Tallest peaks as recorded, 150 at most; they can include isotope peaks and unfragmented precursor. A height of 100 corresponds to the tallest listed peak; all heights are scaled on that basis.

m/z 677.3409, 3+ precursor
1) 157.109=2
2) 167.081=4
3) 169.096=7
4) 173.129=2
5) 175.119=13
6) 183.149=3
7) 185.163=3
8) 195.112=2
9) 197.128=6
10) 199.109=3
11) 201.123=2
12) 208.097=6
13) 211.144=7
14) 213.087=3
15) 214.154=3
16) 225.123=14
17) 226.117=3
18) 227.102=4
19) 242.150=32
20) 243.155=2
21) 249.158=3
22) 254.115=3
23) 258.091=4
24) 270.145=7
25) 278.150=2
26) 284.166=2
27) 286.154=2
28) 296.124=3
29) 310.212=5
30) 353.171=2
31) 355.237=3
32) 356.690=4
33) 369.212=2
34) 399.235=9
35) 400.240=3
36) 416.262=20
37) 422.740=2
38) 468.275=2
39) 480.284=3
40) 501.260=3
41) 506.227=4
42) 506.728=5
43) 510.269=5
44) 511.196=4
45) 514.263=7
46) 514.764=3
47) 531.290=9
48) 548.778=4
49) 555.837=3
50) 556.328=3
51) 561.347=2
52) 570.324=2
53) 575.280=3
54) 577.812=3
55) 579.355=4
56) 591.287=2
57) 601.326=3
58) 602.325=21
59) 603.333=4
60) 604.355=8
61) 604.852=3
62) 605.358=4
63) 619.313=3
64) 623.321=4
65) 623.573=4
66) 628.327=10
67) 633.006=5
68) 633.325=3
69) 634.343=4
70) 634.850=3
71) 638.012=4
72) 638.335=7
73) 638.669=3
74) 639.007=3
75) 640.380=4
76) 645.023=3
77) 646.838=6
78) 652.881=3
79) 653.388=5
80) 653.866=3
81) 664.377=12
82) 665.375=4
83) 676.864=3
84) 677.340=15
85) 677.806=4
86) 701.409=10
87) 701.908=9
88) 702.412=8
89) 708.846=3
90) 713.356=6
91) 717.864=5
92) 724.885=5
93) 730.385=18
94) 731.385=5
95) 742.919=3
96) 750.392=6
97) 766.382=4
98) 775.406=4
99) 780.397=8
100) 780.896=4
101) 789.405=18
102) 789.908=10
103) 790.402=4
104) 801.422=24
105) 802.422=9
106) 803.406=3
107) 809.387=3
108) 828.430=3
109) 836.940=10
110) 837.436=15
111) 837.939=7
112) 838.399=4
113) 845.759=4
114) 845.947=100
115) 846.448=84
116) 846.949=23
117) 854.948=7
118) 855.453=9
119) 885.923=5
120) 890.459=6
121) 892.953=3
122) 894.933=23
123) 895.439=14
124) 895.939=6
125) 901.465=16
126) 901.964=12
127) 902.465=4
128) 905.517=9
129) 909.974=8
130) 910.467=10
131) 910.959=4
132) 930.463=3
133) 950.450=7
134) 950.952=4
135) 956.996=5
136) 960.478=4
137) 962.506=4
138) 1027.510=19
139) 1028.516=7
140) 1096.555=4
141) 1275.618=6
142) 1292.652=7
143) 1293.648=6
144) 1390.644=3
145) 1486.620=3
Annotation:
175.119,y1
416.262,y3
531.290,y4
602.325,y5
730.385,y6
801.422,y7
930.463,y8
1027.510,y9
514.263,y9^2
1390.644,y12
838.399,y14^2
894.933,y15^2
242.150,b2
355.237,b3
640.380,b5
157.109,y1-H2O
286.154,y2-NH3
399.235,y3-NH3
713.356,y6-NH3
356.690,y6-H2O^2
548.778,y10-H3PO4^2
1292.652,y12-H3PO4
646.838,y12-H3PO4^2
724.885,y13-H3PO4^2
789.405,y14-H3PO4^2
845.947,y15-H3PO4^2
885.923,y15-H2O^2
909.974,y16-H3PO4^2
950.450,y16-NH3^2
225.123,b2-NH3
905.517,b8-H3PO4
214.154,a2
677.340,precursor^3
197.128,PV internal
199.109,PE-CO internal
227.102,PE internal
243.155,b2+i
400.240,y3-NH3+i
514.764,y9^2+i
603.333,y5+i
731.385,y6+i
789.908,y14-H3PO4^2+i
790.402,y14-H3PO4^2+2i
802.422,y7+i
846.448,y15-H3PO4^2+i
846.949,y15-H3PO4^2+2i
895.439,y15^2+i
895.939,y15^2+2i
950.952,y16-NH3^2+i
1028.516,y9+i
1293.648,y12-H3PO4+i
Possible peptides:
- LQLERPVS(ph)PEAQADLQR - 99%
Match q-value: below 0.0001 | From protein: NHS-like protein 3 (Nhsl3, A2A7S8) | Residues: 902-918 | Measured neutral mass: 2029.001 Da | Stretches of unproven order: L1-Q2, E4-R5, P6-S8, L15-Q16

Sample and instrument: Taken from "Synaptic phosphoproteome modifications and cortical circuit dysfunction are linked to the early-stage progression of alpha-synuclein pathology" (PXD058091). The material is from Mus musculus. Sample details: strain: C57; material: sensorimotor cortex homogenate; treatment: monomeric alpha-synuclein (control); time: 3 months post-injection; extract: phosphopeptide enrichment (PolyMAC). Protease used: trypsin. MS instrument: Orbitrap Fusion Lumos | fragmentation: HCD.